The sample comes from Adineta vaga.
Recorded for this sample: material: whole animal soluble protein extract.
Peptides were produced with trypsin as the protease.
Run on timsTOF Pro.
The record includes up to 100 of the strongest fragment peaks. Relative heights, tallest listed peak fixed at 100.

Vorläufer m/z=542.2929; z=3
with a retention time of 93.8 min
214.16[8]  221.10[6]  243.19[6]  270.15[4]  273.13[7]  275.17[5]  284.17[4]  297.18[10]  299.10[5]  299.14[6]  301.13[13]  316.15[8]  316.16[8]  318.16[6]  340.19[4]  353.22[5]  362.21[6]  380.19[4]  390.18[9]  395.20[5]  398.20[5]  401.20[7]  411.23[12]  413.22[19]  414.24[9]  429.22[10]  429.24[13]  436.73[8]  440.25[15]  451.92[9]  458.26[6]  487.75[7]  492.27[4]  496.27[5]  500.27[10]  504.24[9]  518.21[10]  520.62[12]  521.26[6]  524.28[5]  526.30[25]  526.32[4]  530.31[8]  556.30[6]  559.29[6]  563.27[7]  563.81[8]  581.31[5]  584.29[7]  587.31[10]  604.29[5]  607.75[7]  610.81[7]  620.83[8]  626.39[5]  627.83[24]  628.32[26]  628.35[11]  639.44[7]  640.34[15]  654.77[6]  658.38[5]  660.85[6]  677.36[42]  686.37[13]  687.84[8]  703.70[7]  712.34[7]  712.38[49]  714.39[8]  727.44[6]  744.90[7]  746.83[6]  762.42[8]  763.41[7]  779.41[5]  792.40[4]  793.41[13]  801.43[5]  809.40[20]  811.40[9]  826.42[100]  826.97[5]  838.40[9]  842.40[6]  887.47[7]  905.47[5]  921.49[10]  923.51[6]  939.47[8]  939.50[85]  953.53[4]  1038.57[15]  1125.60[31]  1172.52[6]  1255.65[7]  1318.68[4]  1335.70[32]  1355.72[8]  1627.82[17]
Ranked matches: {"TGIVESVINWLEHK": "99%"}
Chemical formula: C74H117N19O22; Theoretical neutral mass: 1623.8621 Da; Error: -3.2 ppm; Matched intensity: 49%; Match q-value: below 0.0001; Measured neutral mass: 1623.857 Da; Order taken from the database: G2-I3, H13-K14
What each peak is:
ion	m/z
y2	284.17
internal NW	301.13
b4-H2O	353.22
internal LEH	380.19
y3-H2O	395.20
y3	413.22
internal IVES	429.24
b5	500.27
y4	526.30
b6	587.31
y10 2+	627.83
a7	658.38
y11 2+	677.36
b7	686.37
y5	712.38
y13 2+	762.42
y6-NH3	809.40
y6	826.42
y7-H2O	921.49
y7	939.50
y8	1038.57
y9	1125.60
y11-H2O	1335.70